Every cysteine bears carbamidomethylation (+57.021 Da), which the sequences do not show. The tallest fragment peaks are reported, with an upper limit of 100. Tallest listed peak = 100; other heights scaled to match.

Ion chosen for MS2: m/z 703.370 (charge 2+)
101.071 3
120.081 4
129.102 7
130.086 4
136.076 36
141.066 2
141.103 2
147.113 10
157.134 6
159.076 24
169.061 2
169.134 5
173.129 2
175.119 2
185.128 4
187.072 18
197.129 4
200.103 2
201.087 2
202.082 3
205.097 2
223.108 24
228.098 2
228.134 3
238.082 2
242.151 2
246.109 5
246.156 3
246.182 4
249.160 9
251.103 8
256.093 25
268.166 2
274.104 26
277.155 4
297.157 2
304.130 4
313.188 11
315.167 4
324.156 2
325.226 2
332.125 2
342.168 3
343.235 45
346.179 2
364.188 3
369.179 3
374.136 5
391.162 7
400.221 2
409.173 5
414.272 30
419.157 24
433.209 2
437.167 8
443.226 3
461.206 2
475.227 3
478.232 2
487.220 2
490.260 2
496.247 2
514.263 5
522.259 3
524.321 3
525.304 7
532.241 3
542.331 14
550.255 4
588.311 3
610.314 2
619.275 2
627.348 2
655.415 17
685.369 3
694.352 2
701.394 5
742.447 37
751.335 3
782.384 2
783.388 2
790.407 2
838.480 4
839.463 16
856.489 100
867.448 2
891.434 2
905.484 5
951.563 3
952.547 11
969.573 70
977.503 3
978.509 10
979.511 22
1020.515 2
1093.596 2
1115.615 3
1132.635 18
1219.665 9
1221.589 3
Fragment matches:
147.113: y1+
246.182: y2+
343.235: y3+
414.272: y4+
542.331: y5+
655.415: y6+
742.447: y7+
856.489: y8+
969.573: y9+
1132.635: y10+
1219.665: y11+
187.072: b2+
274.104: b3+
437.167: b4+
550.255: b5+
129.102: y1-H2O+
130.086: y1-NH3+
325.226: y3-H2O+
525.304: y5-NH3+
838.480: y8-H2O+
839.463: y8-NH3+
951.563: y9-H2O+
952.547: y9-NH3+
1115.615: y10-NH3+
169.061: b2-H2O+
256.093: b3-H2O+
419.157: b4-H2O+
532.241: b5-H2O+
159.076: a2+
246.109: a3+
409.173: a4+
522.259: a5+
169.134: int. PV-CO
197.129: int. PV
200.103: int. QA
202.082: int. NS
223.108: int. SY-CO
228.134: int. LN
242.151: int. LQ
249.160: int. YL-CO
251.103: int. SY
268.166: int. APV
277.155: int. YL
297.157: int. QAP
313.188: int. LQA
315.167: int. LNS
346.179: int. SYL-H2O
364.188: int. SYL
400.221: int. SLQA
443.226: int. NSLQ
478.232: int. SYLN
101.071: Q immonium
136.076: Y immonium
Candidate sequences: {"DASYLNSLQAPVK": "99%"}
Mods: none
Elemental formula: C62H100N16O21
Bond coverage: 11 of 12
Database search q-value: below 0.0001
From protein: dihydropyrimidinase (KIW84_020585, A0A9D4Y6S0)

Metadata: The biological source of the sample is Lathyrus oleraceus. Proteolysis: trypsin. Acquired on Orbitrap Eclipse.